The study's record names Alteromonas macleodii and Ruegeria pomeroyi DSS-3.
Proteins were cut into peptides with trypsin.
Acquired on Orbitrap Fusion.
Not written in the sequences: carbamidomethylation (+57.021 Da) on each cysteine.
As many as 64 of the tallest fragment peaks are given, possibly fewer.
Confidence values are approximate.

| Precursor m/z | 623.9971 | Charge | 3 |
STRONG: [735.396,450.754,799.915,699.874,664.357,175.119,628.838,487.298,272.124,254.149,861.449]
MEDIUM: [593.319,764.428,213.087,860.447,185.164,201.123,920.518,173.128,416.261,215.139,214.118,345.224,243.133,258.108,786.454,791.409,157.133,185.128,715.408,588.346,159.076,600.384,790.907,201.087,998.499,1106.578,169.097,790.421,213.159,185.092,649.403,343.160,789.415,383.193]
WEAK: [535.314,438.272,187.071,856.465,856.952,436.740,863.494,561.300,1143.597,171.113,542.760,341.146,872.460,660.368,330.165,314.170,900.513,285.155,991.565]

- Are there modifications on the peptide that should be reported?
  Modifications to report: none.

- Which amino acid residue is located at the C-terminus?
  R (arginine).

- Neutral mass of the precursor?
  1868.969 Da = 3 × (m/z − 1.00728).

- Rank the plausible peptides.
  #1 ASIEAAAAAVDAAQREIGR (99%)

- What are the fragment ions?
  175.119: y1, 345.224: y3, 450.754: y8(2+), 593.319: y11(2+), 628.838: y12(2+), 664.357: y13(2+), 699.874: y14(2+), 735.396: y15(2+), 799.915: y16(2+), 856.465: y17(2+), 159.076: b2, 998.499: y9-NH3, 790.907: y16-H2O(2+), 791.409: y16-NH3(2+), 254.149: b3-H2O, 383.193: b4-H2O, 171.113: int. AV, 173.128: int. SI-CO, 187.071: int. DA, 201.087: int. EA, 201.123: int. SI, 214.118: int. AAA, 215.139: int. IE-CO, 243.133: int. IE, 258.108: int. DAA, 272.124: int. EAA, 285.155: int. AAAA, 314.170: int. IEA, 330.165: int. SIE, 343.160: int. EAAA
Looks chimeric with: IAPDLSKDEIADIAAVAR/3 at m/z 623.34, with 185.128: b2, 416.261: y4, 487.298: y5, 600.384: y6, 715.408: y7, 1143.597: y11